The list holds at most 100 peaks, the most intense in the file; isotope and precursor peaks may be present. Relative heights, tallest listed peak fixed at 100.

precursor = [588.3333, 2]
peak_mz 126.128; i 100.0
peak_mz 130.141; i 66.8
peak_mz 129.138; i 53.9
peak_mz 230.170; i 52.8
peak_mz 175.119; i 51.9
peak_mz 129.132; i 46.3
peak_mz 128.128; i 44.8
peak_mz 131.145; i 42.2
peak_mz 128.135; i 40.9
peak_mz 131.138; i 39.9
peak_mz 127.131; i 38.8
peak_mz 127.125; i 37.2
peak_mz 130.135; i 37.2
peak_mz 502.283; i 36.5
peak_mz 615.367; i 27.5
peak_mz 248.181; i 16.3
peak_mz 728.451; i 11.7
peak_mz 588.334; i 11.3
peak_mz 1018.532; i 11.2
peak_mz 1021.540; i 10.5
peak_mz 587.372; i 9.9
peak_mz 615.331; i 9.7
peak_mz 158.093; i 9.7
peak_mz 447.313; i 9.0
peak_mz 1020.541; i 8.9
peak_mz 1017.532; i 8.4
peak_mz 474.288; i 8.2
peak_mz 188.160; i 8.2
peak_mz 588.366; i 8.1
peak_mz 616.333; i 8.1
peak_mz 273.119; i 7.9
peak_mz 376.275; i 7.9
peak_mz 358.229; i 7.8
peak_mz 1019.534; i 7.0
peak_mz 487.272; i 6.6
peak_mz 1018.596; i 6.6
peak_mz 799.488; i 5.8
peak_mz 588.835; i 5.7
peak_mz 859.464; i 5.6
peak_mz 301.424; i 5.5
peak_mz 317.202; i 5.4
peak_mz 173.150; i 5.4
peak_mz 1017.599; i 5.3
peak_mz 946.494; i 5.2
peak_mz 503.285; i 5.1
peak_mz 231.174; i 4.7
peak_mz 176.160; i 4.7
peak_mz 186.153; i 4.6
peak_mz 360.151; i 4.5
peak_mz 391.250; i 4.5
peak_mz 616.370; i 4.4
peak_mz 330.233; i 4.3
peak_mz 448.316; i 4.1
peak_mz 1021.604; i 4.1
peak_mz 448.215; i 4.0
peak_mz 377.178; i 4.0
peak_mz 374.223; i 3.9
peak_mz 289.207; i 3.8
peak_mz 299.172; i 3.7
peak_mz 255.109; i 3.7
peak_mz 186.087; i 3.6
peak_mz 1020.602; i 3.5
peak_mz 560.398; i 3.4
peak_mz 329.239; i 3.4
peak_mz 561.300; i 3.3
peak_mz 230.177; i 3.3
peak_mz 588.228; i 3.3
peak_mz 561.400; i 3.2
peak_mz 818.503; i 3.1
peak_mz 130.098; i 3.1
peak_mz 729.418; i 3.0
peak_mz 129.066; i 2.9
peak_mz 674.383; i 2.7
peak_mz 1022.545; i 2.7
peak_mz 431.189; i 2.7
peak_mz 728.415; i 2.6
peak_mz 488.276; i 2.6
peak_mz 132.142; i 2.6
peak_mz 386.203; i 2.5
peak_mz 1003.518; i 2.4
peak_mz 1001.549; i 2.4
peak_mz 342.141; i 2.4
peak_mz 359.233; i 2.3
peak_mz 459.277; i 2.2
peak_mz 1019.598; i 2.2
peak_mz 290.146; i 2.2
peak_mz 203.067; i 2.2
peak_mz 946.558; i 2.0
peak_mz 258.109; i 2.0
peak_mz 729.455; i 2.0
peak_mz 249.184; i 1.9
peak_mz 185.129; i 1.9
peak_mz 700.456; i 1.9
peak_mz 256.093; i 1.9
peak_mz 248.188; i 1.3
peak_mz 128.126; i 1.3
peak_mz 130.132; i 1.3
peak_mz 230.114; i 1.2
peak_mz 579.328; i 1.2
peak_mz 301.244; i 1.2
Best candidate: [TMT6plex]-SGQILASDR, 99%
Molecular formula: C46[13C]4H87N14[15N]O17 | Theoretical neutral mass: 1174.6509 Da | Intensity explained: 78% | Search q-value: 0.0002 | From protein: Membrane-associated guanylate kinase, WW and PDZ domain-containing protein 3 (Magi3, Q9EQJ9) | Protein positions: 547-555 | Residues the ladder does not order: none
Fragment annotation: [(126.128, "reporter"), (127.125, "reporter"), (127.131, "reporter"), (128.126, "reporter"), (128.128, "reporter"), (128.135, "reporter"), (129.132, "reporter"), (129.138, "reporter"), (130.132, "reporter"), (130.135, "reporter"), (130.141, "reporter"), (131.138, "reporter"), (131.145, "reporter"), (132.142, "reporter M+1"), (158.093, "y1-NH3+"), (175.119, "y1+"), (185.129, "internal-LA"), (186.087, "internal-GQ"), (203.067, "internal-SD"), (230.170, "cleaved tag"), (231.174, "cleaved tag M+1"), (273.119, "y2-NH3+"), (289.207, "a1+"), (290.146, "y2+"), (299.172, "internal-GQI"), (317.202, "b1+"), (360.151, "y3-NH3+"), (374.223, "b2+"), (377.178, "y3+"), (431.189, "y4-NH3+"), (448.215, "y4+"), (474.288, "a3+"), (502.283, "b3+"), (503.285, "b3+ M+1"), (561.300, "y5+"), (579.328, "precursor-H2O++"), (587.372, "a4+"), (588.334, "precursor++"), (588.835, "precursor++ M+1"), (615.367, "b4+"), (616.370, "b4+ M+1"), (674.383, "y6+"), (700.456, "a5+"), (728.451, "b5+"), (729.455, "b5+ M+1"), (799.488, "b6+"), (859.464, "y8+"), (1001.549, "b8+")]

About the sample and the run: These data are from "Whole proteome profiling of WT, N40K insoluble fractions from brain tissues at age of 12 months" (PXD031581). Taxonomy: Mus musculus. Recorded for this sample: run type: fraction series; material: hippocampus; time: 12 months of age; extract: RIPA-insoluble fraction (8 M urea, 2% SDS); tmt mix: wild type and N40K transgenic; fraction: 36. Digestion of the proteins employed trypsin. Measured on Q Exactive HF (HCD).